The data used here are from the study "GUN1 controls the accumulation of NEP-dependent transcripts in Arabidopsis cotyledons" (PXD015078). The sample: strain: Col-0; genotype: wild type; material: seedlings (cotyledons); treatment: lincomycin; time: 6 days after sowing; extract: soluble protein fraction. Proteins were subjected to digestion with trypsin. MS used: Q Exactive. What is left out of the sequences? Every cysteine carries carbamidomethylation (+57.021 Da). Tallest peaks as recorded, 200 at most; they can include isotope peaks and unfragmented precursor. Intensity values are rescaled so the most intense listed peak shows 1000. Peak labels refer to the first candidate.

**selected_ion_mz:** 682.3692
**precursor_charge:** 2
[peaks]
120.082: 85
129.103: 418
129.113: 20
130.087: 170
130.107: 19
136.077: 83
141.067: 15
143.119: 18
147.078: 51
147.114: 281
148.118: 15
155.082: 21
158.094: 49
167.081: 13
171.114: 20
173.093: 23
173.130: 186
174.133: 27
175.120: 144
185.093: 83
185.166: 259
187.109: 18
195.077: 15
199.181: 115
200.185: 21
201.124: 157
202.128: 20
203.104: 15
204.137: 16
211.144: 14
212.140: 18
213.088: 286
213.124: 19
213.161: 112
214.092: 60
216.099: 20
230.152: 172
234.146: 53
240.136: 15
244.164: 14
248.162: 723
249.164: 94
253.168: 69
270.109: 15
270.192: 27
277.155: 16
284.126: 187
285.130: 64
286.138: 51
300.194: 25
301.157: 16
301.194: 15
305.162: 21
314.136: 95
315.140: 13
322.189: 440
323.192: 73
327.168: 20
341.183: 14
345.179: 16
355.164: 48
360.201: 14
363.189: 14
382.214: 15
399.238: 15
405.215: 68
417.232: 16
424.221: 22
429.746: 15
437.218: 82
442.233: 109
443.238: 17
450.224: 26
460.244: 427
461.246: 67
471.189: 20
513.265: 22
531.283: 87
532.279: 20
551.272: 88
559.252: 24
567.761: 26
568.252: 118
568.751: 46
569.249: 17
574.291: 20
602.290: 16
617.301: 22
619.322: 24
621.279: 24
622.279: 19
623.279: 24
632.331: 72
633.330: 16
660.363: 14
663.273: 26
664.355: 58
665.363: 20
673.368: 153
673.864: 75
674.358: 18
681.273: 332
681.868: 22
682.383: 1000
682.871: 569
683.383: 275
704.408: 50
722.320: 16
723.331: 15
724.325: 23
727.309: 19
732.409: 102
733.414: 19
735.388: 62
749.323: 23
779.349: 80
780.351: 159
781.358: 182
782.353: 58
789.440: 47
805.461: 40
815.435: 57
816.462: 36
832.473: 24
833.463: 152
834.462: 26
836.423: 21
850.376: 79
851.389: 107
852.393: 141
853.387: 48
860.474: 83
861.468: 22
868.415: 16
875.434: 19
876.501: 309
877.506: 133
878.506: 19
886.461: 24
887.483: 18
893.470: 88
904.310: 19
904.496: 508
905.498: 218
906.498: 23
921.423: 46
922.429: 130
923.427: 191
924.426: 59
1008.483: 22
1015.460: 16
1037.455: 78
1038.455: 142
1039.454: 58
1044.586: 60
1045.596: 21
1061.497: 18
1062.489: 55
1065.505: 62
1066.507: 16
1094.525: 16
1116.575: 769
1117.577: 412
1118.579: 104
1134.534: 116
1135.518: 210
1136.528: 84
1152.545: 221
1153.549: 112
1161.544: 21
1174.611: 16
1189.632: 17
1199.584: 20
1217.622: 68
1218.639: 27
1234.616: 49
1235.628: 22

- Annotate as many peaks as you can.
  y1-H2O	129.103
imm R	129.113
y1-NH3	130.087
y1-H2O 13C	130.107
imm Y	136.077
y1	147.114
y1 13C	148.118
y2-H2O	230.152
y2	248.162
y2 13C	249.164
b2-NH3	253.168
b2	270.192
internal APD	284.126
internal APD 13C	285.130
internal PDT	314.136
internal PDT 13C	315.140
y3-H2O	345.179
y3	363.189
b3-NH3	382.214
b3	399.238
b7++	417.232
y4-H2O	442.233
y4-H2O 13C	443.238
y4	460.244
y4 13C	461.246
y5-H2O	513.265
y5	531.283
b5-NH3	602.290
b5	619.322
y6	632.331
y6 13C	633.330
prec-H2O++	673.368
prec-H2O++ 13C	673.864
b6	732.409
b6 13C	733.414
a7	805.461
b7	833.463
b7 13C	834.462
a8	876.501
a8 13C	877.506
a8 13C2	878.506
b8	904.496
b8 13C	905.498
b8 13C2	906.498
b10	1116.575
b10 13C	1117.577
b10 13C2	1118.579
a11	1189.632
b11	1217.622

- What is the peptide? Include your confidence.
  IREYGITAPDTK [99%]

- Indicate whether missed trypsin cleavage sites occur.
  No cut occurred after R2, so the count is 1.

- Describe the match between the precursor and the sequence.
  Against the calculated m/z of 682.3644, the error is +7.0 ppm.